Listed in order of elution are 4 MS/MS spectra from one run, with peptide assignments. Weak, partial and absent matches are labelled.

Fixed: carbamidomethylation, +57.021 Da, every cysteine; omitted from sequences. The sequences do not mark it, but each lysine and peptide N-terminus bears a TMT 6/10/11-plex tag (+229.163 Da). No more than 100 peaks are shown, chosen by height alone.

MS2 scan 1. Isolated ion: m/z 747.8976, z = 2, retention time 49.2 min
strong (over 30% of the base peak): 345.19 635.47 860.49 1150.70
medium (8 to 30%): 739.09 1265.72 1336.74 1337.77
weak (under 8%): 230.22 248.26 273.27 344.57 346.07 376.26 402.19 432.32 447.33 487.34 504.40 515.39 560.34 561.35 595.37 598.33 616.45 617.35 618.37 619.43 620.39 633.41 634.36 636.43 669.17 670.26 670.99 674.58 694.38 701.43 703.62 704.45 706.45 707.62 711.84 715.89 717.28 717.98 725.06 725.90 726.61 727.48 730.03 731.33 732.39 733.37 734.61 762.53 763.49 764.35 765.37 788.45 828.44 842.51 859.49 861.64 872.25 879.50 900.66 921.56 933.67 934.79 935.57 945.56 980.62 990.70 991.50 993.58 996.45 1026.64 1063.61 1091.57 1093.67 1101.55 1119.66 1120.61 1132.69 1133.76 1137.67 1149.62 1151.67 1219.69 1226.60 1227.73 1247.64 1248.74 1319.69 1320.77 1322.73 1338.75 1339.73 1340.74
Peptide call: N[+0.9840]GLTEDMQK
Confidence in the match: very strong
Elemental formula: C57[13C]8H109N13[15N]2O22S | Precursor error: +0.3 ppm | Backbone bonds with an ion: 6 of 8
Peaks accounted for: y8 1150.70, b1 345.19, y3 635.47, b6 860.49, prec-H2O²⁺ 739.09, y1 376.26, y8 13C 1151.67, b8 1119.66, y6 980.62, y5 879.50, b7 991.50, y2 504.40, b3 515.39, b4 616.45, y8-H2O 1132.69, y3 13C 636.43, b6 13C 861.64, y8-H2O 13C 1133.76, b4 13C 617.35, b8 13C 1120.61

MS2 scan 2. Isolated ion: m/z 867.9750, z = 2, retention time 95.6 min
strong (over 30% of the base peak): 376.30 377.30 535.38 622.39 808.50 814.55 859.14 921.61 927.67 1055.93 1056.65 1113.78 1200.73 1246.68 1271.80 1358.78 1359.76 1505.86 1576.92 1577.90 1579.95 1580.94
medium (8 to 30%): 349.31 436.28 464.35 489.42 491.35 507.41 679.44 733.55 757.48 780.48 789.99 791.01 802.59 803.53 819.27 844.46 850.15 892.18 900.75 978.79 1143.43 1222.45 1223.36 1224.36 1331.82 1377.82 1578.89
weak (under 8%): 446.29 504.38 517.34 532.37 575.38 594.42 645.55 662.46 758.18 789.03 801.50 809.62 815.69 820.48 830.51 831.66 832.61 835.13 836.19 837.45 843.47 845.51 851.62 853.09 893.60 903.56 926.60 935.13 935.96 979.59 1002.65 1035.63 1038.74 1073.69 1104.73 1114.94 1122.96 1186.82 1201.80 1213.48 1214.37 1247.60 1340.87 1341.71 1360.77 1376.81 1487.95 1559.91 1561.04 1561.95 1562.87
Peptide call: FSASGELGNGN[-17.0265]IK
Confidence in the match: weak
Alternative assignments: FSASGELGN[-17.0265]GNIK, very weak
These differ only in where the modification sits.
Peaks accounted for (first sequence): y9 1113.78, y12 1358.78, b6 808.50, y7 927.67, y6 814.55, y10 1200.73, prec-H2O²⁺ 859.14, y1 376.30, b7 921.61, y8 1056.65, y11 1271.80, b4 622.39, b3 535.38, b11 1246.68, b2 464.35, y5 757.48, y2 489.42, a1 349.31, a6 780.48, a3 507.41, b5 679.44, a2 436.28, a4 594.42, y12-H2O 1340.87, b5-NH3 662.46, y6 13C 815.69, b11 13C 1247.60, a7 893.60, y10 13C 1201.80, b6 13C 809.62, y9 13C 1114.94, b7-H2O 903.56, b3-H2O 517.34, b2-H2O 446.29, y8-H2O 1038.74

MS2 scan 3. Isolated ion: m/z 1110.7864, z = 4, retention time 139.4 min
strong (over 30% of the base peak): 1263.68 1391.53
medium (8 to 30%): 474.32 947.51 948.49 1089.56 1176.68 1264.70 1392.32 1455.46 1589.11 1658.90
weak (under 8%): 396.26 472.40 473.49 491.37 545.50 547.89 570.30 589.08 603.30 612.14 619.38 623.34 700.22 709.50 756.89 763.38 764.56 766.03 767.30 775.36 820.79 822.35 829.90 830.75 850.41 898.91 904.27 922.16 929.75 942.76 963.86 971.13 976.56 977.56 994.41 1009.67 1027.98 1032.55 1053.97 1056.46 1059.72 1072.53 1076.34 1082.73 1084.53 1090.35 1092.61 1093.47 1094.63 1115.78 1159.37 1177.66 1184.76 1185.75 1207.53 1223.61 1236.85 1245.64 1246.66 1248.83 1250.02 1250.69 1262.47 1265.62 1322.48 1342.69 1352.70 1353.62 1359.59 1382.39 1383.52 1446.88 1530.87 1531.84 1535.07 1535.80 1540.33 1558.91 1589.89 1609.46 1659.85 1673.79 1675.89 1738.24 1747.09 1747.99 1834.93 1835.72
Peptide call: NQMGDSNISSPGLQPSTQLSNLGSTETLEEM[+15.9949]PSGSQDK as its M+1 isotope
Confidence in the match: weak
Alternative assignments: NQMGDSNISSPGLQPSTQ[+0.9840]LSNLGSTETLEEM[+15.9949]PSGSQDK, very weak; NQMGDSNISSPGLQPSTQLSN[+0.9840]LGSTETLEEM[+15.9949]PSGSQDK, very weak
Peaks accounted for (first sequence): y24²⁺ 1391.53, b10 1263.68, y7 947.51, y25²⁺ 1455.46, b10 13C 1264.70, b8 1089.56, y28²⁺ 1589.11, y7 13C 948.49, y2-NH3 or y7²⁺ 474.32, b9 1176.68, b14 1658.90, y16²⁺ 971.13, b10-H2O 1245.64, b31²⁺ 1747.09, b13 1530.87, b14 13C 1659.85, b7 976.56, y8 1094.63, y9 1223.61, b9 13C 1177.66, b5 775.36, y30²⁺ 1675.89, y10 1352.70, y21²⁺ 1248.83, y5 763.38, y27²⁺ 1540.33, b3 603.30, y8²⁺ 547.89, b13 13C 1531.84, b2 472.40, y10 13C 1353.62, y5 13C 764.56

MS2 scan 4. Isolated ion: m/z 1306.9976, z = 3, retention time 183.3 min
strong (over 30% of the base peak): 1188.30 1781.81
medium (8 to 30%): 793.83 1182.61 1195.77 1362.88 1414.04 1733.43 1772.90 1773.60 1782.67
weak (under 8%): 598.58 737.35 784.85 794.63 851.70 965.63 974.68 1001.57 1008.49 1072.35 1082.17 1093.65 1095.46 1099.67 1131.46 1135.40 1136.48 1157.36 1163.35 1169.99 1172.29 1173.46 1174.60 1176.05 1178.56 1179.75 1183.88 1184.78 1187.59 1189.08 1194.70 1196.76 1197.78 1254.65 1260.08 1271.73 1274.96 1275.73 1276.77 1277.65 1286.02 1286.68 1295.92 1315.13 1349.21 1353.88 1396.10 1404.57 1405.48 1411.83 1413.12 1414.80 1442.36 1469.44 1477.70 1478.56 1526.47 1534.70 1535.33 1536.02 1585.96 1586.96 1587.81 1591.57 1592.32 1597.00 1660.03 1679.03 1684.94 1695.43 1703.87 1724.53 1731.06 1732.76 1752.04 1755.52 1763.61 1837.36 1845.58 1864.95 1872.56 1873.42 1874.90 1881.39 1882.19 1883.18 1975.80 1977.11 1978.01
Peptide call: QPPWLNQPTGFYASSSVQDFSRPPPQLVSTSN[+0.9840]R
Confidence in the match: weak
Alternative assignments: QPPWLNQPTGFYASSSVQDFSRPPPQ[+0.9840]LVSTSNR, very weak
These differ only in where the modification sits.
Peaks accounted for (first sequence): y32²⁺ 1781.81, y32³⁺ 1188.30, y26²⁺ 1414.04, y14²⁺ 793.83, y29²⁺ 1591.57, y28²⁺ 1534.70, y14 1586.96, y31²⁺ 1732.76, b7 1093.65, y23²⁺ 1286.02, y14 13C 1587.81

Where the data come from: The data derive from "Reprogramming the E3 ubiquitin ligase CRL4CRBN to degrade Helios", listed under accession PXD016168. Sampled organism(s): Homo sapiens. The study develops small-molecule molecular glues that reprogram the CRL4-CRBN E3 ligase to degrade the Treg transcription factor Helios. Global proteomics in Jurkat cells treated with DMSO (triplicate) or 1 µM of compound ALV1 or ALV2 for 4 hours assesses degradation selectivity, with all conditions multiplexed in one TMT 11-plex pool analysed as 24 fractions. Recorded for this sample: run type: fraction series; strain: Jurkat; material: cells; health: T-cell acute lymphoblastic leukemia cell line; time: 4 hours; tmt channels: vehicle (DMSO) x3, ALV1 1 µM, ALV2 1 µM; fraction: 17. The peptides result from digestion with trypsin. Instrument: Orbitrap Fusion Lumos; fragmentation: CID. Fragments were measured at unit resolution, so match them within 0.5 m/z.